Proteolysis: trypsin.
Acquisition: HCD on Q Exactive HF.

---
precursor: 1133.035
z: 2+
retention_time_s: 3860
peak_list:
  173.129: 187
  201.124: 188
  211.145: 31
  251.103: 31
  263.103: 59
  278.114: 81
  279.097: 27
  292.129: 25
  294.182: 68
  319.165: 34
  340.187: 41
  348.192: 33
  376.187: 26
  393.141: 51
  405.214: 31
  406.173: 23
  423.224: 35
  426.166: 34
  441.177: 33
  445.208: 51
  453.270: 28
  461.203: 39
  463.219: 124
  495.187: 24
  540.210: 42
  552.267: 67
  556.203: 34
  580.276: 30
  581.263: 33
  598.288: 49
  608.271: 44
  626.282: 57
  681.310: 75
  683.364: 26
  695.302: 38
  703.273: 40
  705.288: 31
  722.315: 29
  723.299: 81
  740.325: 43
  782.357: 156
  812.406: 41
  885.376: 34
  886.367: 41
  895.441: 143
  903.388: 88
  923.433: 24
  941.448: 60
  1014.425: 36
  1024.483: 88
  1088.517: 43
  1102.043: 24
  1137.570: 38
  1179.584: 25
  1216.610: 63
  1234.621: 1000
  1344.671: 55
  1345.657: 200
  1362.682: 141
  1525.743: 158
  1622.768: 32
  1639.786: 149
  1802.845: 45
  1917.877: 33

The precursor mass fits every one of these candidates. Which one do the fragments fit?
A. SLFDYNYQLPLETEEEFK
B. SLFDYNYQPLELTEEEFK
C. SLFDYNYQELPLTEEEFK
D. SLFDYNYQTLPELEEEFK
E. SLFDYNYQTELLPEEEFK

B; SLFDYNYQPLELTEEEFK.

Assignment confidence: very strong
Peaks accounted for:
  294.182 y2
  423.224 y3
  552.267 y4
  681.310 y5
  782.357 y6
  895.441 y7
  1024.483 y8
  1137.570 y9
  1234.621 y10
  1362.682 y11
  1525.743 y12
  1639.786 y13
  1802.845 y14
  1917.877 y15
  201.124 b2
  348.192 b3
  463.219 b4
  626.282 b5
  740.325 b6
  903.388 b7
  405.214 y3-H2O
  1216.610 y10-H2O
  1344.671 y11-H2O
  1345.657 y11-NH3
  1622.768 y13-NH3
  445.208 b4-H2O
  608.271 b5-H2O
  722.315 b6-H2O
  723.299 b6-NH3
  885.376 b7-H2O
  886.367 b7-NH3
  1014.425 b8-NH3
  173.129 a2
  598.288 a5
  211.145 internal-PL
  251.103 internal-DY-CO
  263.103 internal-FD
  278.114 internal-YN
  279.097 internal-DY
  292.129 internal-YQ
  340.187 internal-PLE
  376.187 internal-LFD
  393.141 internal-DYN
  406.173 internal-NYQ
  426.166 internal-FDY
  441.177 internal-YNY
  453.270 internal-PLEL
  540.210 internal-FDYN
  556.203 internal-DYNY
  683.364 internal-PLELTE